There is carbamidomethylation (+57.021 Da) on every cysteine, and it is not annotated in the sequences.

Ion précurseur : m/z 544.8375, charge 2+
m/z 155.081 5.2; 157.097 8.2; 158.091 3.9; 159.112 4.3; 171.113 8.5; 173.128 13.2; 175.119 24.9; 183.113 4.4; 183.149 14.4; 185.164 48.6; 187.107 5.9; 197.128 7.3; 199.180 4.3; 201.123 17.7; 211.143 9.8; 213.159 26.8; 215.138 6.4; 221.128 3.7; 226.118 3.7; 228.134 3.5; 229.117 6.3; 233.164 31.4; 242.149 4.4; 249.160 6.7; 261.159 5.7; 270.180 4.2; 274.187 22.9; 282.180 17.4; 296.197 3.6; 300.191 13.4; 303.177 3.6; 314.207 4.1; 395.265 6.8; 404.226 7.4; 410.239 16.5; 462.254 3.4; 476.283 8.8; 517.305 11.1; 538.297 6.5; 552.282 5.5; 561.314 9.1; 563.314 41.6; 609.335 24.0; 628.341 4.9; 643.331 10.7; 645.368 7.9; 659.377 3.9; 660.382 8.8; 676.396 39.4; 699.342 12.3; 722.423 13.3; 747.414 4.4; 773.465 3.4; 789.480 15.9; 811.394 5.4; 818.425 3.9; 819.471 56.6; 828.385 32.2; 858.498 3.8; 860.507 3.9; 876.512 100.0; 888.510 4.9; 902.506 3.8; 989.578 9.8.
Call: VLSLISSTLR [almost certain]
Chemical formula: C48H89N13O15; Theoretical neutral mass: 1087.6601 Da; Mass error: +0.3 ppm; Explained intensity: 49%
Fragment annotation: 158.091 -> y1-NH3+; 173.128 -> int. LS-CO; 175.119 -> y1+; 183.113 -> int. LS-H2O; 185.164 -> a2+; 197.128 -> int. TL-H2O; 201.123 -> int. LS; 213.159 -> b2+; 215.138 -> int. TL; 282.180 -> b3-H2O+; 296.197 -> int. LSL-H2O; 300.191 -> b3+; 314.207 -> int. LSL; 395.265 -> b4-H2O+; 476.283 -> y4+; 563.314 -> y5+; 676.396 -> y6+; 789.480 -> y7+; 858.498 -> y8-H2O+; 876.512 -> y8+

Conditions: Taxonomy: Nicotiana benthamiana. The sample: material: leaf; treatment: biotin labelling; time: 2 h; extract: streptavidin enrichment of biotinylated proteins. Proteins were subjected to digestion with trypsin. The instrument was Q Exactive, and the fragmentation method was HCD.